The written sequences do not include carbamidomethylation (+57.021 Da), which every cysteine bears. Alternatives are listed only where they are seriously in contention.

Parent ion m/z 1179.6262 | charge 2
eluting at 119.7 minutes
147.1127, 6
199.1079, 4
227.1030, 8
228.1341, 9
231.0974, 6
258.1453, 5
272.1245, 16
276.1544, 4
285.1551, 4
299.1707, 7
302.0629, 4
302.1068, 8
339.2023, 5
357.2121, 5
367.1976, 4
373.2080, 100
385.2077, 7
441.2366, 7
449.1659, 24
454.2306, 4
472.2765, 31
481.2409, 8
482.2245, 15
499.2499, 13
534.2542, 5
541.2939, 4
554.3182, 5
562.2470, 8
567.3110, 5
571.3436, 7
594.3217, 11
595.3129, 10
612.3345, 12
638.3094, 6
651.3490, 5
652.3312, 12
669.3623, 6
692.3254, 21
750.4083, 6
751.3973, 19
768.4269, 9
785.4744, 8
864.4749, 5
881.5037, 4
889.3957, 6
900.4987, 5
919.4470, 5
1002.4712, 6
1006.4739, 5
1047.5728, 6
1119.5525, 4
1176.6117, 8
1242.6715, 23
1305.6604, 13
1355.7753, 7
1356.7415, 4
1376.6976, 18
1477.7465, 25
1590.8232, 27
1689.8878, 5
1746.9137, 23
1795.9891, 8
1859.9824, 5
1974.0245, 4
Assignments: y1 at 147.1127, y2 at 276.1544, y3 at 373.2080, y4 at 472.2765, y5 at 571.3436, y7 at 785.4744, y8 at 900.4987, y9 at 1047.5728, y10 at 1176.6117, y11 at 1305.6604, y12 at 1376.6976, y13 at 1477.7465, y14 at 1590.8232, y15 at 1689.8878, y16 at 1746.9137, y17 at 1859.9824, y18 at 1974.0245, b3 at 272.1245, b4 at 385.2077, b5 at 499.2499, b6 at 612.3345, b7 at 669.3623, b8 at 768.4269, b9 at 881.5037, y2-H2O at 258.1453, y5-NH3 at 554.3182, b4-H2O at 367.1976, b5-H2O at 481.2409, b5-NH3 at 482.2245, b6-H2O at 594.3217, b6-NH3 at 595.3129, b7-H2O at 651.3490, b7-NH3 at 652.3312, b8-H2O at 750.4083, b8-NH3 at 751.3973, b9-NH3 at 864.4749, a4 at 357.2121, int. PE-CO at 199.1079, int. PE at 227.1030, int. LN at 228.1341, int. NLG at 285.1551, int. ALN at 299.1707
Interpretation: EAALNLGVLTAEEFDTLVVPEK
Certainty: very high, 99%
Modified residues: none
Chemical formula: C106H172N24O36
Theoretical neutral mass: 2357.2366 Da
Mass error: +0.5 ppm
Matched intensity: 74%
Backbone bonds with an ion: 18 of 21
Observed mass: 2357.238 Da

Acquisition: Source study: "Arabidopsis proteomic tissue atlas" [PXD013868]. Organism(s): Arabidopsis thaliana. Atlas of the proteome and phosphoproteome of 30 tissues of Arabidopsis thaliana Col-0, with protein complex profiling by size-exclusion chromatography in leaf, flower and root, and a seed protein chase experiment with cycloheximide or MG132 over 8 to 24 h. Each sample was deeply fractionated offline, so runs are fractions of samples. The sample: strain: Columbia-0; genotype: wild type. Digestion was done with trypsin. Spectra were acquired by HCD fragmentation; the instrument was Q Exactive HF.